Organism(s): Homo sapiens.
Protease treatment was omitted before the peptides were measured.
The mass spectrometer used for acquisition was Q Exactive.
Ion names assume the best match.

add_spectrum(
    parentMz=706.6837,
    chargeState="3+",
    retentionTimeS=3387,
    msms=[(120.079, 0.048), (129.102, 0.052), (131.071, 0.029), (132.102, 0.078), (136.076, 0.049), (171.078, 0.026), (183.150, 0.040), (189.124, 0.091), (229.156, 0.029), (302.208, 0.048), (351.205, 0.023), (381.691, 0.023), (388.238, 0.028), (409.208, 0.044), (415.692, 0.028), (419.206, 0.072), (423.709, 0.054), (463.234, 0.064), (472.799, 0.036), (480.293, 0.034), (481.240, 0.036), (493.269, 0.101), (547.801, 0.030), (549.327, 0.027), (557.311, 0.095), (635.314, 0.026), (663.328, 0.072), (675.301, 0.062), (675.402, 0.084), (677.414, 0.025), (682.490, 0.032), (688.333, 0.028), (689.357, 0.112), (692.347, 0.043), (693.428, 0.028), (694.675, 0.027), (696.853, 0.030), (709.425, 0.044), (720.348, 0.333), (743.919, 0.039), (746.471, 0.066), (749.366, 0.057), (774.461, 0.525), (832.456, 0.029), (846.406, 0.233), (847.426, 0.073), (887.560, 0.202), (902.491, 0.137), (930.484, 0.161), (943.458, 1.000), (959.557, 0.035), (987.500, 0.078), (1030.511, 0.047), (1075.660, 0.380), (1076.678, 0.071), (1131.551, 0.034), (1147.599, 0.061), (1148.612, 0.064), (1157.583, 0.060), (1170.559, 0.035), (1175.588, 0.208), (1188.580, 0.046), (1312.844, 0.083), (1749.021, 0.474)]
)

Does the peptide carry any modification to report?
No, nothing to report.

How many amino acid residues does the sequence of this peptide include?
A total of 20 residues.

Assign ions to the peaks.
y1+	132.10
y4+	481.24
y6+	692.35
y7+	749.37
y8+	846.41
y8++	423.71
y9+	943.46
y10+	1030.51
y11+	1131.55
y12+	1188.58
b3+	419.21
b5+	663.33
b6+	720.35
b7++	409.21
b8+	930.48
b9+	987.50
b11+	1175.59
y4-H2O+	463.23
y6-NH3+	675.30
y12-H2O+	1170.56
b11-H2O+	1157.58
a8+	902.49
a11+	1147.60
imm(F)	120.08
a11+ isotope	1148.61

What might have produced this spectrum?
RFDPFGPIGTSPPGPNPDHL (0.99)

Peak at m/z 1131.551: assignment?
You are looking at y11+ at m/z 1131.551, which corresponds to the last 11 residues (TSPPGPNPDHL), charge 1+.

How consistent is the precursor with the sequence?
The theoretical value, m/z 706.6850, yields a relative error of -1.8 ppm.